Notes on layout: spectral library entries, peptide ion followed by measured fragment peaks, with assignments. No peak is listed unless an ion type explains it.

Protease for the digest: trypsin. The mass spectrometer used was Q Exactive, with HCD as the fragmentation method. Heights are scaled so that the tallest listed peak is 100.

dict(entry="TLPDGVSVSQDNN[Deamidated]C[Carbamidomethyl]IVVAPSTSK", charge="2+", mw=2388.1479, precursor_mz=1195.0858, masses=[187.144, 270.108, 335.192, 369.177, 501.270, 519.278, 565.298, 583.309, 590.314, 652.331, 689.383, 751.401, 769.409, 788.452, 901.536, 1061.567, 1079.009, 1079.508, 1088.017, 1176.595, 1290.633, 1405.661, 1533.714, 1603.726, 1620.754, 1719.820, 1799.845, 1806.852], heights=[7, 6, 5, 16, 5, 100, 11, 12, 85, 6, 29, 8, 5, 19, 6, 13, 6, 13, 76, 15, 11, 11, 8, 5, 38, 8, 6, 26], assignment=["a2", "internal-PDG", "y3", "internal-PDGV", "y5-H2O", "y5", "b6-H2O", "b6", "y6", "b7-H2O", "y7", "b8-H2O", "b8", "y8", "y9", "y10", "y21-H2O²⁺", "y21-NH3²⁺", "y21²⁺", "y11", "y12", "y13", "y14", "y15-NH3", "y15", "y16", "b17", "y17"])
Reliability: high

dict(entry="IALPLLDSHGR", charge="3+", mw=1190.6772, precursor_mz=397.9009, masses=[86.097, 157.134, 175.119, 183.149, 185.129, 211.144, 228.620, 232.140, 298.831, 324.229, 342.675, 439.255, 447.743, 456.231, 504.286, 571.258, 684.342, 797.426, 894.481], heights=[100, 24, 9, 28, 32, 20, 3, 2, 10, 4, 4, 3, 54, 11, 7, 15, 27, 11, 7], assignment=["imm L/I", "a2", "y1", "internal-LP-CO", "b2", "internal-LP", "y4²⁺", "y2", "y8³⁺", "internal-LPL", "y6²⁺", "internal-PLLD", "y8²⁺", "y4", "y9²⁺", "y5", "y6", "y7", "y8"])
Reliability: high

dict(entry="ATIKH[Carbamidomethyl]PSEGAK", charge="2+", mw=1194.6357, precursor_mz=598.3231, masses=[84.081, 86.097, 110.072, 129.103, 130.087, 145.097, 147.113, 173.092, 218.150, 242.186, 268.166, 275.171, 292.141, 391.693, 404.216, 455.741, 489.756, 491.247, 512.284, 525.271, 562.808, 588.299, 589.319, 590.342, 764.368, 782.379, 910.475, 921.481, 1023.556, 1049.546], heights=[20, 46, 5, 100, 13, 8, 29, 16, 6, 21, 26, 22, 9, 15, 5, 28, 5, 15, 30, 10, 18, 86, 74, 56, 26, 64, 23, 9, 8, 11], assignment=["imm K-NH3", "imm L/I", "imm H", "y1-H2O", "y1-NH3", "a2", "y1", "b2", "y2", "internal-IK", "b3-H2O", "y3", "internal-H[Carbamidomethyl]P", "y7²⁺", "y4", "y8²⁺", "b9²⁺", "y5", "y9²⁺", "b10²⁺", "y10²⁺", "y6", "precursor-H2O²⁺", "b5-H2O", "y7-H2O", "y7", "y8", "b8", "y9", "b10"])
Reliability: fairly high

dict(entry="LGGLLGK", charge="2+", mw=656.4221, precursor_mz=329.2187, masses=[84.082, 86.097, 129.103, 130.087, 143.118, 147.113, 171.113, 186.123, 204.134, 228.134, 313.224, 317.219, 341.220, 487.324, 544.345], heights=[2, 100, 4, 2, 6, 2, 7, 2, 15, 8, 2, 11, 1, 6, 31], assignment=["imm K-NH3", "imm L/I", "y1-H2O", "y1-NH3", "a2", "y1", "b2", "y2-H2O", "y2", "b3", "a4", "y3", "b4", "y5", "y6"])
Reliability: high